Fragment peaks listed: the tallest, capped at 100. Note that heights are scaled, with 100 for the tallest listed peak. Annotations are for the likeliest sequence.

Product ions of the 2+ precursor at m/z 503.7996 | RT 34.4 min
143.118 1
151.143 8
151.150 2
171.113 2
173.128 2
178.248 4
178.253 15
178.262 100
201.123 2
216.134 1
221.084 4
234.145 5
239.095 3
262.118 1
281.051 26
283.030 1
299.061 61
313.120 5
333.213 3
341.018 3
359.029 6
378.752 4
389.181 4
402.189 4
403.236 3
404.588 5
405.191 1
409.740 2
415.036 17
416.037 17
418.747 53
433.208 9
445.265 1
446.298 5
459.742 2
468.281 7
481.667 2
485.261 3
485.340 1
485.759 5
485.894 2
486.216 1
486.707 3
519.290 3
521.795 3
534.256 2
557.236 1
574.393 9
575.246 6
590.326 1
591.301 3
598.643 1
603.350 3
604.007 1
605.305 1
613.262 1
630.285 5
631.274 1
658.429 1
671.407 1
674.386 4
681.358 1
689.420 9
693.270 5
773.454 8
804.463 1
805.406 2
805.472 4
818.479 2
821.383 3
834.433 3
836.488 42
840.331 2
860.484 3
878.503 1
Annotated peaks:
- y2 +SK, 234.15
- y3 +V, 333.21
- y4 +I, 446.30
- y5 +K, 574.39
- y6 +D, 689.42
- y7 +F, 836.49
- y7++, 418.75
- y8++ +V, 468.28
- b2 +AV, 171.11
- b4 +FD, 433.21
- b6 +KI, 674.39
- b7 +V, 773.45
- b8 +S, 860.48
- y2-H2O, 216.13
- y6-H2O, 671.41
- y7-H2O, 818.48
- y7-H2O++, 409.74
- a2, 143.12
Possible identities:
  AVFDKIVSK (prob. 99%)
Modified residues: none | Monoisotopic mass: 1005.5859 Da | Precursor mass error: -1.2 ppm | Intensity explained: 30% | Cleavages seen: 8 of 8 | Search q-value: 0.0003 | Protein: Secretogranin-3 (SCG3, Q8WXD2) | Location: 166-174 | Neutral mass: 1005.585 Da | Order taken from the database: none

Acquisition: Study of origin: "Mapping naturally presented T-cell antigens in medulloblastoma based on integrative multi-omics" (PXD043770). The sample was obtained from Homo sapiens. Sample details: material: brain tumor tissue; clinical group: medulloblastoma; extract: HLA class I immunoprecipitation (W6/32). The peptides were not produced by a protease digestion step. Instrument = Orbitrap Fusion Lumos; fragmentation = CID.